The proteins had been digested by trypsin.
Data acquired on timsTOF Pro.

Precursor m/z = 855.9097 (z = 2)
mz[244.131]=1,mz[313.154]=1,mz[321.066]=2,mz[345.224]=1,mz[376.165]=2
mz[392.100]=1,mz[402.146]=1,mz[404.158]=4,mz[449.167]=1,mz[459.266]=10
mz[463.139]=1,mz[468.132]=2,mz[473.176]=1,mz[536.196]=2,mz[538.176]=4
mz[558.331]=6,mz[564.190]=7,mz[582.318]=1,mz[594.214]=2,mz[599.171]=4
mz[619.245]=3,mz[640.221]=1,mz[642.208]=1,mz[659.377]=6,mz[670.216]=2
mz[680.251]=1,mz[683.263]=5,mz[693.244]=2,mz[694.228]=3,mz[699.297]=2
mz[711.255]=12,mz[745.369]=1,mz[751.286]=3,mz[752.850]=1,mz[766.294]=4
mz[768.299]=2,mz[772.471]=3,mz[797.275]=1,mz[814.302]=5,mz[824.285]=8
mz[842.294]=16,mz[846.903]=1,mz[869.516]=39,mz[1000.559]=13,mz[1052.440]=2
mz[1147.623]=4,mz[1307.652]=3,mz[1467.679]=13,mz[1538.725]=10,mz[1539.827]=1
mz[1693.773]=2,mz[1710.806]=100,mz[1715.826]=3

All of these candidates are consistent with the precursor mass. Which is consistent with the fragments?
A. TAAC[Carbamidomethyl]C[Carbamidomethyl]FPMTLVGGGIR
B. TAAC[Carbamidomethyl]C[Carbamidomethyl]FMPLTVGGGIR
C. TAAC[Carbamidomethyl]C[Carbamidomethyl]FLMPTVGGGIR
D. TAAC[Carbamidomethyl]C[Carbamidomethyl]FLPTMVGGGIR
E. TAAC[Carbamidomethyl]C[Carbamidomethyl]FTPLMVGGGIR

Option B.

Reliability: very high, 99%
Explained peaks: 345.224 y3 | 459.266 y5 | 558.331 y6 | 659.377 y7 | 772.471 y8 | 869.516 y9 | 1000.559 y10 | 1147.623 y11 | 1307.652 y12 | 1467.679 y13 | 1538.725 y14 | 244.131 b3 | 404.158 b4 | 564.190 b5 | 711.255 b6 | 842.294 b7 | 1052.440 b9 | 693.244 b6-H2O | 824.285 b7-H2O | 376.165 a4 | 536.196 a5 | 683.263 a6 | 814.302 a7 | 846.903 parent-H2O^2+ | 1710.806 parent | 321.066 int(C[Carbamidomethyl]C[Carbamidomethyl]) | 463.139 int(AAC[Carbamidomethyl]C[Carbamidomethyl]) | 468.132 int(C[Carbamidomethyl]C[Carbamidomethyl]F) | 599.171 int(C[Carbamidomethyl]C[Carbamidomethyl]FM)